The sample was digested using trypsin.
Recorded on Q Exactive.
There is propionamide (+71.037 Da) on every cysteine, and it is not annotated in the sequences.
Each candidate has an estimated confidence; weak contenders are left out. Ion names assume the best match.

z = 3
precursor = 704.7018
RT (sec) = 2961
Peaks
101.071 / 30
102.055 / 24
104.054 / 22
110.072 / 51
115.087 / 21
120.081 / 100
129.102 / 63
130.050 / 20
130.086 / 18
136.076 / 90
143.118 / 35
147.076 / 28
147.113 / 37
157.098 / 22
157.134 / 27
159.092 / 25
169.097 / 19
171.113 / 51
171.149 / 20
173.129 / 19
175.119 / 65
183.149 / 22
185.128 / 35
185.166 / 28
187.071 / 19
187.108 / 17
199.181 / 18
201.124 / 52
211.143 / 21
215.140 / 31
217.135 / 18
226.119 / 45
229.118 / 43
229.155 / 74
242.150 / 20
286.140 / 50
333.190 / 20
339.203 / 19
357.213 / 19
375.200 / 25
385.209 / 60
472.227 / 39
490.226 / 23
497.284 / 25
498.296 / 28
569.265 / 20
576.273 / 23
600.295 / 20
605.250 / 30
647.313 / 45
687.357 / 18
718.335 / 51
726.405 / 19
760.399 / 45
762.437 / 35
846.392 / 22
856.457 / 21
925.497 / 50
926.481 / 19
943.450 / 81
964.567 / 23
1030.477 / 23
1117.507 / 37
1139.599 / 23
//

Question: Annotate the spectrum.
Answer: Q immonium = 101.071 | E immonium = 102.055 | y1 = 175.119 | a2 = 201.124 | b2 = 229.118 | b3 = 286.140 | internal PQL = 339.203 | a4 = 357.213 | y3 = 375.200 | b4 = 385.209 | y8++ = 472.227 | y4 = 490.226 | b5 = 498.296 | y5 = 605.250 | y6 = 718.335 | b7 = 726.405 | y7 = 846.392 | y8 = 943.450 | y9 = 1030.477 | y10 = 1117.507

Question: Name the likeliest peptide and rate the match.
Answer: IDGVLLDLGVSSPQLDDAER
Confidence in the match: 0.99

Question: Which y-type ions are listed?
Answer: y1, y3, y4, y5, y6, y7, y8, y9 and y10.

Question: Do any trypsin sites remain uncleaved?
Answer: Count: 0.

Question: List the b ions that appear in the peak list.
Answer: b2, b3, b4, b5 and b7.